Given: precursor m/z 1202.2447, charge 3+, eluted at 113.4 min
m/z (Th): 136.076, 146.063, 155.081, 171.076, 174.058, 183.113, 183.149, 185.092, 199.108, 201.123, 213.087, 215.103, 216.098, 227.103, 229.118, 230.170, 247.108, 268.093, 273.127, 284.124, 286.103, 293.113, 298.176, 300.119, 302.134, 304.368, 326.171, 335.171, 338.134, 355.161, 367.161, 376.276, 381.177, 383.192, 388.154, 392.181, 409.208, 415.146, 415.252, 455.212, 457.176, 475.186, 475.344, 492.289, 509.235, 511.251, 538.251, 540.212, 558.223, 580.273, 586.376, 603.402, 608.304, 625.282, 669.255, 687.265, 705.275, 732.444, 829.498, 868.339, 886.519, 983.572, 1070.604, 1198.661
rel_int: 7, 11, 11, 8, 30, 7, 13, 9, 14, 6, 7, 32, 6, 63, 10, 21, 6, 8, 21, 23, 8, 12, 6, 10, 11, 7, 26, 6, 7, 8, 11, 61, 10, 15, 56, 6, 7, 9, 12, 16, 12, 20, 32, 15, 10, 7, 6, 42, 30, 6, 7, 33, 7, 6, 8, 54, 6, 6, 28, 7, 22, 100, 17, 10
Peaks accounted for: 376.276: y1 +K(tmt), 475.344: y2 +V, 603.402: y3 +Q, 732.444: y4 +E, 829.498: y5 +P, 415.252: y5²⁺, 886.519: y6 +G, 983.572: y7 +P, 492.289: y7²⁺, 1070.604: y8 +S, 1198.661: y10 +GA, 174.058: b1 +(ac)-M, 273.127: b2 +V, 388.154: b3 +D, 475.186: b4 +S, 705.275: b6 +TE, 868.339: b7 +Y, 586.376: y3-NH3, 457.176: b4-H2O, 558.223: b5-H2O, 687.265: b6-H2O, 146.063: a1, 155.081: PG internal, 185.092: SP internal, 199.108: PE-CO internal, 201.123: EV-CO internal, 215.103: VD internal, 216.098: SQ internal, 227.103: PE internal, 229.118: EV internal, 284.124: GPE internal, 293.113: EY internal, 298.176: SPL internal, 302.134: VDS internal, 326.171: PEV internal, 355.161: QPE internal, 381.177: PGPE internal, 383.192: PLGD internal, 392.181: YEV internal, 455.212: PEVE internal, 509.235: PGPEQ internal, 511.251: PLGDGA internal, 608.304: PGPEQV internal, 136.076: immonium Y, 230.170: cleaved tag
Sequences that fit: {"(ac)-MVDSTEYEVASQPEVETSPLGDGASPGPEQVK(tmt)": "90%"}
Calculated monoisotopic mass: 3603.6977 Da | Error: +4.0 ppm | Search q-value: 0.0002 | Species: Homo sapiens | Measured neutral mass: 3603.712 Da

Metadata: The sample is from Homo sapiens. Methanol/chloroform precipitation, urea lysis, LysC/trypsin digestion, C18 SepPak desalting, TMT labelling, pooling, high-pH reversed-phase fractionation (8 fractions); Q Exactive HF. Recorded for this sample: run type: fraction series; material: cells; fraction: 1. Protein cleavage by trypsin. The measurements used Q Exactive HF as the mass spectrometer and HCD for fragmentation.